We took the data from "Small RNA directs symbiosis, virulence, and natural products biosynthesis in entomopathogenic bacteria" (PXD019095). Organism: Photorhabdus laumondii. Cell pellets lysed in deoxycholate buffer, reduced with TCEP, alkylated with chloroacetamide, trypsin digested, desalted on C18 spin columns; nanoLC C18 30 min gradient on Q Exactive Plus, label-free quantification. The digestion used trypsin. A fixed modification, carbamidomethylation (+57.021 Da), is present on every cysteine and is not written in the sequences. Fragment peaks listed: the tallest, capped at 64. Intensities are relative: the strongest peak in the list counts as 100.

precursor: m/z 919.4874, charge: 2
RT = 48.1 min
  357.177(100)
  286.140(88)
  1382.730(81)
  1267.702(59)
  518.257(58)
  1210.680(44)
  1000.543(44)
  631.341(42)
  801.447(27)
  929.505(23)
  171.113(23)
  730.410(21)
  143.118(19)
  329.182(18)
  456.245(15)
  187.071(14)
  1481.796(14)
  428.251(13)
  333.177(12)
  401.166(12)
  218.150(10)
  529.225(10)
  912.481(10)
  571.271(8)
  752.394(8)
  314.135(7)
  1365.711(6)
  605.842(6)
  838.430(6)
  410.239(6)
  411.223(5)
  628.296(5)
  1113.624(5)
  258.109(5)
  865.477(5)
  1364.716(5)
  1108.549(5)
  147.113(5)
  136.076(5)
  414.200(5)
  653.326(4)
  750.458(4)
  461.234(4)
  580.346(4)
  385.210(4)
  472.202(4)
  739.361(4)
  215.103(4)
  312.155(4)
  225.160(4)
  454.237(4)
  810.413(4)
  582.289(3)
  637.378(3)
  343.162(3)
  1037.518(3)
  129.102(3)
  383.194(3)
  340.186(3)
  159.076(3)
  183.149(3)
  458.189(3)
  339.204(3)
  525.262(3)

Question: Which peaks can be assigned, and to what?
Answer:
147.11 → y1 +K
218.15 → y2 +A
333.18 → y3 +D
461.23 → y4 +Q
518.26 → y5 +G
631.34 → y6 +I
730.41 → y7 +V
801.45 → y8 +A
929.51 → y9 +Q
1000.54 → y10 +A
1113.62 → y11 +I
1210.68 → y12 +P
605.84 → y12++
1267.70 → y13 +G
1382.73 → y14 +N[+0.9840]
1481.80 → y15 +V
171.11 → b2 +AV
286.14 → b3 +D
357.18 → b4 +A
456.25 → b5 +V
571.27 → b6 +N[+0.9840]
628.30 → b7 +G
838.43 → b9 +PI
1037.52 → b11 +AQ
129.10 → y1-H2O
912.48 → y9-NH3
1364.72 → y14-H2O
1365.71 → y14-NH3
143.12 → a2
329.18 → a4
428.25 → a5
159.08 → internal-DA-CO
187.07 → internal-DA
215.10 → internal-VD
339.20 → internal-GPIA
343.16 → internal-AVN[+0.9840]G
383.19 → internal-N[+0.9840]GPI
385.21 → internal-VDAV
401.17 → internal-DAVN[+0.9840]
410.24 → internal-PIAQ
414.20 → internal-IGQD
580.35 → internal-PIAQAV

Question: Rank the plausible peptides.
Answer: AVDAVN[+0.9840]GPIAQAVIGQDAK - 0.99

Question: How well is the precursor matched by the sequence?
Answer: The error is +1.1 ppm relative to the theoretical m/z of 919.4863.

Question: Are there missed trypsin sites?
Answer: None were missed.

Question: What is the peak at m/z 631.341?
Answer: The peak at m/z 631.341 is y6: the last 6 residues (IGQDAK), charge 1+.